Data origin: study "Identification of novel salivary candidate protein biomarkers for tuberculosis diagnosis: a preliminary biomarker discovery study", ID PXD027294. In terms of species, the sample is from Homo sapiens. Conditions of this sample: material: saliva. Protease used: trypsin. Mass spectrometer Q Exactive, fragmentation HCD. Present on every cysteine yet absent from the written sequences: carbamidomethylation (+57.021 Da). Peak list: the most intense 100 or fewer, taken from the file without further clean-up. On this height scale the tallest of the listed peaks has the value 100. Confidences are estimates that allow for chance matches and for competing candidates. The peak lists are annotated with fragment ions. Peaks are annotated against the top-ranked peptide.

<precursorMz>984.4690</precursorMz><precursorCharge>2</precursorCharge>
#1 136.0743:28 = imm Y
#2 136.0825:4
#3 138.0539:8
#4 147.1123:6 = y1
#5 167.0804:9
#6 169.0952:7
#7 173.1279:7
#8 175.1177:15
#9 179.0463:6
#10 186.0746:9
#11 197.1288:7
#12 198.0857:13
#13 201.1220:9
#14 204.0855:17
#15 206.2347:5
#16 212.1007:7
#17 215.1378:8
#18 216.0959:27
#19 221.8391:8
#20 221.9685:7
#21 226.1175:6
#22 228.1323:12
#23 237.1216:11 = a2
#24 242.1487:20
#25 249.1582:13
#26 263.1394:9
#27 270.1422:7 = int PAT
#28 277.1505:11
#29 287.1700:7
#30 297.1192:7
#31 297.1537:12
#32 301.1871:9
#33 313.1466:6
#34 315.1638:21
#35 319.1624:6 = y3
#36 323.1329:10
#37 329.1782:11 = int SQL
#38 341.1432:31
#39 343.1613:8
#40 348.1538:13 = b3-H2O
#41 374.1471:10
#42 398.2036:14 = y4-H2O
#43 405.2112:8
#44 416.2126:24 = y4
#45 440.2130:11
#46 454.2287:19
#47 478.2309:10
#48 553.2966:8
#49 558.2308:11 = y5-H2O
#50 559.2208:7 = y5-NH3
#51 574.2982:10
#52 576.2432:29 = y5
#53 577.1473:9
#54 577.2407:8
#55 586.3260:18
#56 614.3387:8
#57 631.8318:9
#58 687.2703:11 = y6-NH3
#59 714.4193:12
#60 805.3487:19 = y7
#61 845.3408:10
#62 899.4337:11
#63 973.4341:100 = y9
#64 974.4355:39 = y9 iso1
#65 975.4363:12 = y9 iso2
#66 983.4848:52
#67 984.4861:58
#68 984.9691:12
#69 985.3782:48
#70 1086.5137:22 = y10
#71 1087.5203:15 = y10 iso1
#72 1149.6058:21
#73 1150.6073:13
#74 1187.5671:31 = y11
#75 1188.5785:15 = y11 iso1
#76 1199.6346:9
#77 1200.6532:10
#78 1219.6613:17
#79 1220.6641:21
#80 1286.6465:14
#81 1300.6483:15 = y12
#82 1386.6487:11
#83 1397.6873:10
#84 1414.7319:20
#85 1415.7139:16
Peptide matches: {"YTTSSQLTLPATQCPDGK": "99%"}
Mods: only the fixed ones | Chemical formula: C83H134N22O31S | Monoisotopic mass: 1966.9306 Da | Explained intensity: 35% | Backbone bonds with an ion: 9 of 17 | Precursor neutral mass: 1966.923 Da | Stretches of unproven order: Y1-Q6, P10-A11, T12-Q13, D16-G17